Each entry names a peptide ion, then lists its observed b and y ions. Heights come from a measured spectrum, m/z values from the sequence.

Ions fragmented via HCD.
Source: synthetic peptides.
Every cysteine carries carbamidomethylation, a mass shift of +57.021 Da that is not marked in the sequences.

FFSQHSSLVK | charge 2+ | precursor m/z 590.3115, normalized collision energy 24
147.113	38	y1
246.181	14	y2
295.144	42	b2
335.698	3	y6^2+
359.265	2	y3
382.176	8	b3
399.727	3	y7^2+
443.243	79	y8^2+
446.297	9	y4
467.725	4	b8^2+
510.235	4	b4
516.777	52	y9^2+
533.329	20	y5
647.294	10	b5
670.388	35	y6
734.326	5	b6
798.447	12	y7
821.358	3	b7
885.479	100	y8
934.442	18	b8
1032.547	6	y9
1033.510	35	b9

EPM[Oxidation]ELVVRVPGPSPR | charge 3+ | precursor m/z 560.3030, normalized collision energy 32
175.119	3	y1
228.632	2	y4^2+
272.172	1	y2
305.669	10	y6^2+
355.203	1	y7^2+
374.138	2	b3
433.254	19	y8^2+
456.257	5	y4
482.788	56	y9^2+
513.278	12	y5
532.322	100	y10^2+
588.864	55	y11^2+
610.331	50	y6
653.385	44	y12^2+
709.399	7	y7
726.903	18	y13^2+
775.430	1	y14^2+

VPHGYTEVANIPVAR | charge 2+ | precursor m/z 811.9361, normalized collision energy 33
175.119	18	y1
197.128	9	b2
246.156	3	y2
334.187	27	b3
345.224	1	y3
391.209	8	b4
442.277	36	y4
554.272	5	b5
555.361	7	y5
655.320	2	b6
669.404	11	y6
713.875	100	y13^2+
740.441	29	y7
762.402	28	y14^2+
784.362	5	b7
839.510	26	y8
883.431	2	b8
954.468	2	b9
968.552	21	y9
1068.511	4	b10
1069.600	46	y10
1181.595	4	b11
1232.663	32	y11
1289.685	95	y12
1426.744	30	y13
1523.797	2	y14

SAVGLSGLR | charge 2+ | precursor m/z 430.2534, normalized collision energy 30
159.076	27	b2
175.119	4	y1
258.145	6	b3
273.174	2	y5^2+
288.203	1	y2
315.166	3	b4
345.224	6	y3
351.219	3	y7^2+
428.250	1	b5
432.257	26	y4
545.341	15	y5
602.362	100	y6
701.430	35	y7
772.468	1	y8

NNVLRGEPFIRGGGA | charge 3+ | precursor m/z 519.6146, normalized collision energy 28
147.076	3	y2
204.098	1	y3
229.093	38	b2
261.119	2	y4
265.656	2	y6^2+
299.177	1	b5^2+
327.688	1	b6^2+
328.162	14	b3
339.190	1	y7^2+
387.716	82	y8^2+
392.209	5	b7^2+
417.220	11	y5
440.735	2	b8^2+
441.246	1	b4
514.270	9	b9^2+
530.305	38	y6
558.799	13	y11^2+
570.812	1	b10^2+
597.347	1	b5
615.341	100	y12^2+
648.862	1	b11^2+
654.368	1	b6
664.875	82	y13^2+
677.373	23	y7
705.884	1	b13^2+
721.897	23	y14^2+
734.394	2	b14^2+
774.426	37	y8
783.411	16	b7
960.490	2	y10
1027.532	1	b9

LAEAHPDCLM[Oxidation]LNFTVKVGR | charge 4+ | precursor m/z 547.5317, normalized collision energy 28
175.119	1	y1
185.128	26	b2
232.140	6	y2
279.690	2	y5^2+
314.171	1	b3
330.214	4	y6^2+
331.209	8	y3
403.748	7	y7^2+
447.692	4	b8^2+
459.304	12	y4
460.769	6	y8^2+
504.234	1	b9^2+
517.311	13	y9^2+
522.267	3	b5
555.953	14	y14^3+
558.372	12	y5
577.752	3	b10^2+
590.829	12	y10^2+
601.640	12	y15^3+
619.639	1	b16^3+
625.319	13	y16^3+
659.420	18	y6
668.333	59	y17^3+
671.669	11	b18^3+
692.012	100	y18^3+
727.386	4	y12^2+
784.900	3	y13^2+
806.488	12	y7
833.426	46	y14^2+
894.377	7	b8
920.531	10	y8
937.474	1	y16^2+
1007.461	2	b9
1033.615	5	y9
1154.497	1	b10
1180.651	1	y10

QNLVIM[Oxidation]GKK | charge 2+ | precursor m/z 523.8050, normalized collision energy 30
147.113	42	y1
240.136	21	y4^2+
243.109	28	b2
275.208	6	y2
332.229	22	y3
356.193	21	b3
402.754	6	y7^2+
479.265	50	y4
592.349	100	y5
691.417	69	y6
804.501	48	y7

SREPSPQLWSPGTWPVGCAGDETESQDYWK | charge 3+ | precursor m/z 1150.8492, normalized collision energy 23
147.113	5	y1
333.192	8	y2
373.183	11	b3
541.275	8	b9^2+
557.268	11	b5
584.791	7	b10^2+
611.282	8	y4
712.352	11	b13^2+
782.379	18	b7
805.392	38	b14^2+
823.325	12	y14^2+
826.373	10	y6
895.463	37	b8
903.452	11	b16^2+
921.386	100	y16^2+
1014.426	25	y17^2+
1047.497	9	b19^2+
1056.463	9	y8
1081.542	76	b9
1133.521	16	b21^2+
1141.987	74	y20^2+
1168.575	70	b10
1185.503	68	y21^2+
1185.506	68	y9
1278.542	7	y22^2+
1300.533	11	y10
1357.554	30	y11
1423.696	17	b13
1428.591	12	y12
1609.776	39	b14
1645.643	30	y14
1744.712	9	y15
1841.765	31	y16

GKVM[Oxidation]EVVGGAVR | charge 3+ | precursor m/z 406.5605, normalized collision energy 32
143.100	1	b3^2+
173.116	2	y3^2+
175.119	15	y1
186.124	5	b2
201.627	2	y4^2+
216.617	1	b4^2+
230.137	1	y5^2+
274.187	10	y2
279.672	1	y6^2+
281.139	3	b5^2+
285.192	2	b3
330.673	1	b6^2+
345.224	8	y3
402.246	14	y4
432.228	6	b4
459.267	100	y5
558.336	28	y6
561.270	23	b5
657.404	1	y7
660.339	16	b6
759.407	1	b7
786.447	1	y8
873.450	1	b9

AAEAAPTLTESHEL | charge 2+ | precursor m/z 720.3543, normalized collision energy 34
132.102	1	y1
143.081	68	b2
261.145	1	y2
272.124	100	b3
343.161	72	b4
398.203	33	y3
414.198	15	b5
465.232	1	y8^2+
485.235	27	y4
511.251	1	b6
513.759	19	y9^2+
549.277	2	y10^2+
612.299	1	b7
614.278	12	y5
715.326	22	y6
828.410	14	y7
929.457	13	y8
1026.510	92	y9
1097.547	15	y10
1168.584	8	y11
1297.627	2	y12